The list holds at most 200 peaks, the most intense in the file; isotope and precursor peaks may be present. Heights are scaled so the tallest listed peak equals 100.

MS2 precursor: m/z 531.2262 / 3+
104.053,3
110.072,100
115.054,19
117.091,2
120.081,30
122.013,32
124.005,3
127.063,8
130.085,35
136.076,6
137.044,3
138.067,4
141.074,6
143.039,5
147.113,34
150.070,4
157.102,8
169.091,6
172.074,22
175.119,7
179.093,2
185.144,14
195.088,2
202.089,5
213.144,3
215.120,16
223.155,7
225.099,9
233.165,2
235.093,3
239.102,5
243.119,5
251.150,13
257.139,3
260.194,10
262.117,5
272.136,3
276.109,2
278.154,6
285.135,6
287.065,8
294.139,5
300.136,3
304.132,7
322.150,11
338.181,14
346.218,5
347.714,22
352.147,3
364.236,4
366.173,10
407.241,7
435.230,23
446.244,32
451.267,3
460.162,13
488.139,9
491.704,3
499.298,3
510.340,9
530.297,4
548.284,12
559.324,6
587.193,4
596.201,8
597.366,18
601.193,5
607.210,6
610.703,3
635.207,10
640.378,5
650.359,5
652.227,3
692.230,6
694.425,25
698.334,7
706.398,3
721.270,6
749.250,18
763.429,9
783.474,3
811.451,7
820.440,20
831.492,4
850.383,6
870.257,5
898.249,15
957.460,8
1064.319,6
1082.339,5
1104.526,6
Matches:
  GGSC[+45.9877]HFGGC[+45.9877]PSHLIK, very high, 99%
Calculated monoisotopic mass: 1590.6564 Da; Explained intensity: 52%; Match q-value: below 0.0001
Peak labels:
mz,ion
110.07,imm(H)
130.09,y1-NH3
147.11,y1
120.08,imm(F)
694.43,y6
347.71,y6^2
749.25,b8
597.37,y5
898.25,b9
338.18,int(SHL)
251.15,int(HL)
322.15,int(PSH)
260.19,y2
635.21,b6
225.10,int(SH)
488.14,b5
510.34,y4
287.07,int(C[+45.9877]H)
957.46,y9
223.16,int(HL-CO)
607.21,a6
1104.53,y10
692.23,b7
285.14,int(HF)
1064.32,b11-H2O
870.26,a9
1082.34,b11
262.12,int(FGG)
601.19,b12-H2O^2
364.24,int(HLI)
257.14,int(HF-CO)
451.27,int(SHLI)
Probably mixed in: GGGAGGFLPAMK (2+), giving y2 278.15, y4 446.24, y5 559.32, y6 706.40, y8 820.44

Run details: Species of origin: Gallus gallus. The sample: strain: specific-pathogen-free White Leghorn; material: spleen; time: 4 days post-infection. The digestion used trypsin. Data acquired on Q Exactive.